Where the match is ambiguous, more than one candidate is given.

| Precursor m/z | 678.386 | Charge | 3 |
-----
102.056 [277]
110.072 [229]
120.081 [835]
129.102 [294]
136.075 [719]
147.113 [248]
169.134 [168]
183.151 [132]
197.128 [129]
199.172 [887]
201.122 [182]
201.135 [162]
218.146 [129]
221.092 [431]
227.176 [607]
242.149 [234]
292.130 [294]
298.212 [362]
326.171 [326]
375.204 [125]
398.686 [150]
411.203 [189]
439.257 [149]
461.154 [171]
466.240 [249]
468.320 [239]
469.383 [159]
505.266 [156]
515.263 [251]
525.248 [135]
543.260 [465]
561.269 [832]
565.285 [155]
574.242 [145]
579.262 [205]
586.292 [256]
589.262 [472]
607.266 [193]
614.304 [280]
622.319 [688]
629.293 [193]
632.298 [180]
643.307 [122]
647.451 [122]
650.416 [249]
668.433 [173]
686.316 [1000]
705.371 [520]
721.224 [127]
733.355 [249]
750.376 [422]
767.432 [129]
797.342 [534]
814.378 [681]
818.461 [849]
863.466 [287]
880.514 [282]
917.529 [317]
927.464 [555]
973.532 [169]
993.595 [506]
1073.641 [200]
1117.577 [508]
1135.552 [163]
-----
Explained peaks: 147.113 is y1 +K, 218.146 is y2 +A, 466.240 is y4 +TM[Oxidation], 629.293 is y5 +Y, 686.316 is y6 +G, 814.378 is y7 +Q, 927.464 is y8 +I, 227.176 is b2 +LI, 298.212 is b3 +A, 468.320 is b5 +LG, 668.433 is b7 +LS, 993.595 is b10 +PVE, 129.102 is y1-H2O, 201.122 is y2-NH3, 622.319 is y6-CH4SO, 750.376 is y7-CH4SO, 797.342 is y7-NH3, 398.686 is y7-H2O²⁺, 863.466 is y8-CH4SO, 650.416 is b7-H2O, 242.149 is int. ALG, 326.171 is int. PVE, 439.257 is int. PVEI, 102.056 is imm E, 136.075 is imm Y
What it could be:
1) LIALGLSPVEIIQGYTM[Oxidation]AK	0.99
Mods: oxidation on M17
Chemical formula: C93H157N21O27S
Explained intensity: 45%
Backbone bonds with an ion: 12 of 18
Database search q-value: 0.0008
Order not shown by the fragments: L4-G5, L6-S7, P8-E10, T16-M17

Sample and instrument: Digested with trypsin.